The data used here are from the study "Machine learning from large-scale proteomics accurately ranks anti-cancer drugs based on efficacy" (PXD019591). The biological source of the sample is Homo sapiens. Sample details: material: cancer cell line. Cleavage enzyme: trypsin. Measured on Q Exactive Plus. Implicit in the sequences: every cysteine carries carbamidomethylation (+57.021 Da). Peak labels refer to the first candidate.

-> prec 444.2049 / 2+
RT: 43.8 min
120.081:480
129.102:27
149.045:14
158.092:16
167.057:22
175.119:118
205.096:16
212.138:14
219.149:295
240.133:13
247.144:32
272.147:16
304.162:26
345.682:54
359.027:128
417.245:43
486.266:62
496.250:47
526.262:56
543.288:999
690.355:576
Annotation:
y5-H3PO4: 543.288
y6-H3PO4: 690.355
immonium F: 120.081
a2: 219.149
y1: 175.119
b5-H3PO4: 486.266
y6-H3PO4 2+: 345.682
y3: 417.245
b2: 247.144
b3: 304.162
int. FG: 205.096
y5-H3PO4 2+: 272.147
y1-NH3: 158.092
Match: VFGS(ph)LER, probability 0.99
Molecular formula: C36H59N10O14P
Precursor mass error: +0.3 ppm
Matched intensity: 89%
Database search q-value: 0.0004
Source protein: Maternal embryonic leucine zipper kinase (MELK, Q14680)
Organism: Homo sapiens
Neutral mass: 886.395 Da